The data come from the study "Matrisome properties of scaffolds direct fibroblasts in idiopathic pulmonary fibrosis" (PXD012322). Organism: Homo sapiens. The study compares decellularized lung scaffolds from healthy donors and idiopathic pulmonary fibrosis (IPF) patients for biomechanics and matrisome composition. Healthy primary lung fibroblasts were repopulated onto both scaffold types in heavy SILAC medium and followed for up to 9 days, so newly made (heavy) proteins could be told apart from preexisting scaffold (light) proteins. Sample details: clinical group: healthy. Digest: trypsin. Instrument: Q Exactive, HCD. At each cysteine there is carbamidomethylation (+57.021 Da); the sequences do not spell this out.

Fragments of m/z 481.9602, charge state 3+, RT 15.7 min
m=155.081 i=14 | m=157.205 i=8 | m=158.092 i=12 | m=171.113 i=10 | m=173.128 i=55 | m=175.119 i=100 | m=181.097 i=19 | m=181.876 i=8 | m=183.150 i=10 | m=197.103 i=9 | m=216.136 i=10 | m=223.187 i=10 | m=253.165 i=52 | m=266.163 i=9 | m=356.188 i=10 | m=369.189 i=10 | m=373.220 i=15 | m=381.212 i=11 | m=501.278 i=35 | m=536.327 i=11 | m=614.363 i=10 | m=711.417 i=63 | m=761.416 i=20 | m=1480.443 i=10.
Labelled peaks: y1 (175.119); y7 (711.417); b2-NH3 (253.165); y5 (501.278); y3 (373.220); y1-NH3 (158.092); b10++ (536.327); y6 (614.363); int LG (171.113)
Possible identities:
1. LRLHGRPLGAPTR - 90%
Modified residues: none; Calculated mass: 1442.8582 Da; Precursor error: +0.4 ppm; Intensity explained: 59%; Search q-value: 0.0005; Protein's organism: Homo sapiens; Precursor neutral mass: 1442.859 Da; Stretches of unproven order: L1-R6, G9-A10, P11-T12